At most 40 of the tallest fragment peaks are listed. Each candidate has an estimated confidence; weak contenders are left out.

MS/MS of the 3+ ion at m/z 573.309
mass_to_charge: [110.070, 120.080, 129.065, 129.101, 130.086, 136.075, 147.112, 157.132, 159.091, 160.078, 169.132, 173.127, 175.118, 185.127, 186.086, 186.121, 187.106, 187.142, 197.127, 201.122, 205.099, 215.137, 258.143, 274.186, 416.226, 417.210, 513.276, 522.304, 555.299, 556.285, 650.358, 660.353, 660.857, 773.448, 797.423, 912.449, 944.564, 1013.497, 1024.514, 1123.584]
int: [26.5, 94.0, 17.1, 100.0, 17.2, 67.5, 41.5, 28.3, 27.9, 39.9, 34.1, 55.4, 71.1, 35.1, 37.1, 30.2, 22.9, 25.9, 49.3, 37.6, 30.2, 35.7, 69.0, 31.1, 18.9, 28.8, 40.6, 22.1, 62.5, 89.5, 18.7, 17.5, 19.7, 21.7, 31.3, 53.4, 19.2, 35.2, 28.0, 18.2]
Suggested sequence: GQNVPVVFFNKEPSR (very likely, 90%)
Formula: C78H120N22O22
Calculated mass: 1716.8948 Da
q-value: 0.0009
Measured neutral mass: 1716.905 Da
Residues the ladder does not order: G1-Q2, N3-V4, P5-V6, F8-S14
What each peak is:
120.080: imm. F
175.118: y1
186.086: b2
1024.514: y8
660.857: y11++ 13C
1123.584: y9
660.353: y11++

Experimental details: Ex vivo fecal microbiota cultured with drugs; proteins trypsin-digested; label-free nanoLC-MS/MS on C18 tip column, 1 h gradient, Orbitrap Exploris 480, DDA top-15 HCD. Sample conditions: organism: human gut metagenome; material: feces (ex vivo cultured gut microbiota). Proteolysis: trypsin. The spectra come from Orbitrap Exploris 480, and fragmentation was by HCD.